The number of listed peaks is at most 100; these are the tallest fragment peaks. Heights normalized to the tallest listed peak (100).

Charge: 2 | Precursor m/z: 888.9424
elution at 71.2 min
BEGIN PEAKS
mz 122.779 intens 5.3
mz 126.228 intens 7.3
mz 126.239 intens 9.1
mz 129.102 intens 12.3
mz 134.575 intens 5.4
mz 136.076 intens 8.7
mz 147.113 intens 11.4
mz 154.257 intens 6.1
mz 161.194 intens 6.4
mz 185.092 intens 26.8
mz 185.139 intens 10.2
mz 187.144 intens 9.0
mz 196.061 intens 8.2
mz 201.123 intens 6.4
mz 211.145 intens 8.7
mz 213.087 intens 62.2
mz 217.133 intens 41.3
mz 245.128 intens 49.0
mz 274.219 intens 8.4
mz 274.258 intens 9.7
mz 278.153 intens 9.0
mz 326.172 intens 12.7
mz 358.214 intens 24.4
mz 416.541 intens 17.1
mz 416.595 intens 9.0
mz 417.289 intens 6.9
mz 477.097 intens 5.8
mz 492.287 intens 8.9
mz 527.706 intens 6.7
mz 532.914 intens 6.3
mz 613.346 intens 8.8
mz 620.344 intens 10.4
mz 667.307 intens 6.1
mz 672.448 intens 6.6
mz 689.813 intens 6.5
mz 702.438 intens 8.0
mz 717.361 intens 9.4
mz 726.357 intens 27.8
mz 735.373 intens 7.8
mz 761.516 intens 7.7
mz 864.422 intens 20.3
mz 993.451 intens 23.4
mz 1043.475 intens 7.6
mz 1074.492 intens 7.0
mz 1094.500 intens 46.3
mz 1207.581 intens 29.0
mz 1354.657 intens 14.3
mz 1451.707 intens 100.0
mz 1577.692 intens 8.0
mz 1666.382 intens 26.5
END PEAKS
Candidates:
1) DPIPFLTEEDQTLMK (prob. 0.99)
Modified residues: none
Elemental formula: C79H125N17O27S
Precursor error: +2.9 ppm
Explained intensity: 69%
Cleavages seen: 12 of 14
Measured neutral mass: 1775.870 Da
Order not fixed by the main ion series: D1-P2, T12-L13
Peak identities: 147.113 [y1], 278.153 [y2], 492.287 [y4], 620.344 [y5], 735.373 [y6], 864.422 [y7], 993.451 [y8], 1094.500 [y9], 1207.581 [y10], 1354.657 [y11], 1451.707 [y12], 726.357 [y12++], 213.087 [b2], 326.172 [b3], 129.102 [y1-H2O], 717.361 [y6-H2O], 185.092 [a2], 211.145 [int PI], 217.133 [int PF-CO], 245.128 [int PF], 358.214 [int IPF]

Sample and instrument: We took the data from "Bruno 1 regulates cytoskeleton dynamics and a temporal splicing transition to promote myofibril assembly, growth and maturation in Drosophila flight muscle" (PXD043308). This sample is of Drosophila melanogaster origin. Sample conditions: material: flight muscle. Digested with trypsin. Which instrument and fragmentation? Q Exactive HF and HCD.